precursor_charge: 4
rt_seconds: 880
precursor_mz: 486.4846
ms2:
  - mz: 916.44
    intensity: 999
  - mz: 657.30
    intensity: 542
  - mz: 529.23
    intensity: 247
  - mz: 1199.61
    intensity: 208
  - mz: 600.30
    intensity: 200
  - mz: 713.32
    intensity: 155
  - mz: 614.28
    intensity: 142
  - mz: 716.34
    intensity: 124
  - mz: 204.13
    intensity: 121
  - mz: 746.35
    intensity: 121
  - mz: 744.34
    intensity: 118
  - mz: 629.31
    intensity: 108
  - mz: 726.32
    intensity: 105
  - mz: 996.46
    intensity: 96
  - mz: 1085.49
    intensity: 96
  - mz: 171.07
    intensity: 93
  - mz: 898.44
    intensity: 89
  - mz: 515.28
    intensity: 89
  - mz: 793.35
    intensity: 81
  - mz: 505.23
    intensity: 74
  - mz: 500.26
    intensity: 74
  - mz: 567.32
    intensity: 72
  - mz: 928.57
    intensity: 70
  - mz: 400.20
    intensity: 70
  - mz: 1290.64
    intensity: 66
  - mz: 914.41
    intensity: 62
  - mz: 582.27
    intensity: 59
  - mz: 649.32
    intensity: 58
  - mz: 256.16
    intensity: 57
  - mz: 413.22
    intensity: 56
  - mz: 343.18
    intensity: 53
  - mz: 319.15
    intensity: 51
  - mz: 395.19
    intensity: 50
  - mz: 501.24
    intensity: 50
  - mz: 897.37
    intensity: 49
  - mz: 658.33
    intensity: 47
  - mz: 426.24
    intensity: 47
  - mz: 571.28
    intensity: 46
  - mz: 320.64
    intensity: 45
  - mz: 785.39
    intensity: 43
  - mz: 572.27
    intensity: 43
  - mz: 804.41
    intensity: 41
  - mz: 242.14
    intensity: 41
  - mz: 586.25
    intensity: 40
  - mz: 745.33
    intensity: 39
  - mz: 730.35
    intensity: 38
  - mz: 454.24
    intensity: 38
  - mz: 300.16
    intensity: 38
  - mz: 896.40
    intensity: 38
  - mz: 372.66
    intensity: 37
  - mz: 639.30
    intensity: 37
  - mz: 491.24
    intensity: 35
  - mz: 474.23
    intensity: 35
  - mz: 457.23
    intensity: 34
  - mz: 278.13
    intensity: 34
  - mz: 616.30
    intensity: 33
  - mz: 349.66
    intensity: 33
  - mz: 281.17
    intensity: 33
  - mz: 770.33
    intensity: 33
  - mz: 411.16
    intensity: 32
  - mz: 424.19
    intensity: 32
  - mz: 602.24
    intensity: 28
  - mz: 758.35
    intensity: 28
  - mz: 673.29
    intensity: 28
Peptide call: GERGEAGSP(ox)GIP(ox)GP(ox)KGEDGK, probability 40%; else anything else, probability 60%
Precursor neutral mass: 1941.909 Da
Fragment ions:
- y9, 916.44
- b7, 657.30
- b5, 529.23
- y12, 1199.61
- y12^2, 600.30
- a8, 716.34
- y2, 204.13
- b8, 744.34
- y19^3, 629.31
- b8-H2O, 726.32
- y9-H2O, 898.44
- y5, 505.23
- b4, 400.20
- b10, 914.41
- b6-H2O, 582.27
- a5, 501.24
- b10-NH3, 897.37
- b7-NH3^2, 320.64
- y8-H2O, 785.39
- b10-H2O, 896.40
- b7-H2O, 639.30
- y6-NH3, 616.30

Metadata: Sample from Rattus norvegicus. About 5 mg decellularized diaphragm tissue was homogenized and lyophilized, then digested by filter-aided sample preparation (FASP). Nano-LC (UltiMate 3000) coupled to an ESI-QTOF Impact II mass spectrometer. For digestion, trypsin was used. Acquisition was done on impact II.